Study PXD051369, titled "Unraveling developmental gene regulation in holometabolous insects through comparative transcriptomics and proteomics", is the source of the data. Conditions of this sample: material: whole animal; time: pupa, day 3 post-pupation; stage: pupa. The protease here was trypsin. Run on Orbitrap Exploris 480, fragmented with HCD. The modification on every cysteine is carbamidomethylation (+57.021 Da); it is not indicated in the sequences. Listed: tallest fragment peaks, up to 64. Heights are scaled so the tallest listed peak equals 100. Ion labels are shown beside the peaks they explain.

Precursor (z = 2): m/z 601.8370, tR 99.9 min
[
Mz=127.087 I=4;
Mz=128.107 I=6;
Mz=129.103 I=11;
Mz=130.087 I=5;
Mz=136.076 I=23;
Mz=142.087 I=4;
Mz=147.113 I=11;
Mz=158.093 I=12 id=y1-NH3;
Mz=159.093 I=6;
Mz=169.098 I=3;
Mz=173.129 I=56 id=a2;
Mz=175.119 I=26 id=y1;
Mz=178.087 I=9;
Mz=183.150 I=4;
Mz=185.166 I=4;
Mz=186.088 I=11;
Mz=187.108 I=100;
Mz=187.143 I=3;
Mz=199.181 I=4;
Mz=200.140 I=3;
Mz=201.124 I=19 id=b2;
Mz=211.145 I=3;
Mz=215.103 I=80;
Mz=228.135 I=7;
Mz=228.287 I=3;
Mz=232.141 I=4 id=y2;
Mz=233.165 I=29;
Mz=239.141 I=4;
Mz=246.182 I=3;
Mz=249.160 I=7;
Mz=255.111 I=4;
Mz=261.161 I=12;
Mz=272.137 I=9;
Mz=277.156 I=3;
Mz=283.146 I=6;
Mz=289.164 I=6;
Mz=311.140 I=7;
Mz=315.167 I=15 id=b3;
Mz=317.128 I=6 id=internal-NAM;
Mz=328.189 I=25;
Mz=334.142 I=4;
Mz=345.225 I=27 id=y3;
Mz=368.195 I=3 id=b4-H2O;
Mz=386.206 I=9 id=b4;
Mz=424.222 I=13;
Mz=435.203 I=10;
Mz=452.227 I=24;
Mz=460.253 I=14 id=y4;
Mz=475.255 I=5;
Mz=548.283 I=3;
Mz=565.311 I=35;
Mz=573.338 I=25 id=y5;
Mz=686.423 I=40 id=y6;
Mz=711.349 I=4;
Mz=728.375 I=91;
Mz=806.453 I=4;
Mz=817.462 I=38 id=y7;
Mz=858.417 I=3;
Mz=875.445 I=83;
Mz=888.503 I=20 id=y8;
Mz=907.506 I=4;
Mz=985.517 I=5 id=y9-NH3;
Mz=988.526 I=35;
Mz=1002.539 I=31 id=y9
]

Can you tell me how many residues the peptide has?
Length: 11 residues.

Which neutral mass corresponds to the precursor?
The calculation (m/z − 1.00728) × 2 returns 1201.659 Da.

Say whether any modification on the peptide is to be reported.
Nope.

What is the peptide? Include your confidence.
SLNAMLIDLGR (0.90)

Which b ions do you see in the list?
b2, b3 and b4.

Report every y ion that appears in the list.
y1, y2, y3, y4, y5, y6, y7, y8 and y9.